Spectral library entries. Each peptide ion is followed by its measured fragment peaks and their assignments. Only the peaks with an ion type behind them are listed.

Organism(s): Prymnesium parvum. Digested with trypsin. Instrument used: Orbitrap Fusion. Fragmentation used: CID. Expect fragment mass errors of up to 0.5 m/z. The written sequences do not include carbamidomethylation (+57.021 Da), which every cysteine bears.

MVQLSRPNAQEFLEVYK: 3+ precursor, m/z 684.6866
[
203.12; 281 (a2),
231.11; 203 (b2),
359.25; 536 (b3),
472.28; 211 (b4),
608.36; 894 (y15+++),
627.68; 126 (b11++),
641.28; 229 (y16+++),
669.42; 246 (y11++),
715.38; 162 (b6),
747.42; 201 (y12++),
791.40; 872 (y13++),
798.53; 163 (y6),
847.91; 999 (y14++),
911.48; 493 (y15++),
927.51; 126 (y7),
961.51; 174 (y16++)
]
Reliability: secure

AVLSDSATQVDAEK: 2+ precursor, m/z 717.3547
[
347.17; 210 (y3),
462.30; 707 (y4),
486.20; 337 (b5),
561.28; 664 (y5),
562.19; 251 (y5 isotope),
632.73; 999 (y12++),
644.32; 309 (b7),
689.44; 252 (y6),
709.33; 989 (precursor-NH3++),
745.33; 249 (b8),
790.43; 748 (y7),
948.54; 373 (y9),
972.47; 213 (b10)
]
Reliability: secure

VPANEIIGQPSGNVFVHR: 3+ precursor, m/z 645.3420
[
411.21; 203 (y3),
506.73; 999 (y9++),
511.29; 176 (b5),
558.36; 543 (y4),
599.27; 143 (y11++),
612.33; 512 (y17+++),
624.40; 226 (b6),
655.85; 198 (y12++),
657.38; 179 (y5),
688.88; 193 (b14++),
712.42; 157 (y13++),
737.44; 387 (b7),
828.48; 256 (y7),
833.94; 101 (y15++),
869.42; 329 (y16++),
915.57; 106 (y8),
917.96; 114 (y17++),
922.47; 625 (b9),
1012.60; 585 (y9)
]
Reliability: secure

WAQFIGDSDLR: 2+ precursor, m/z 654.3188
[
258.13; 88 (b2),
288.16; 494 (y2),
369.18; 87 (b3-NH3),
386.14; 266 (b3),
490.39; 220 (y4),
526.24; 357 (y9++),
533.24; 218 (b4),
605.37; 120 (y5),
618.32; 80 (a5),
629.33; 107 (b5-NH3),
646.31; 916 (b5),
662.31; 999 (y6),
703.39; 82 (b6),
775.42; 263 (y7),
922.31; 137 (y8),
1050.56; 111 (y9)
]
Reliability: secure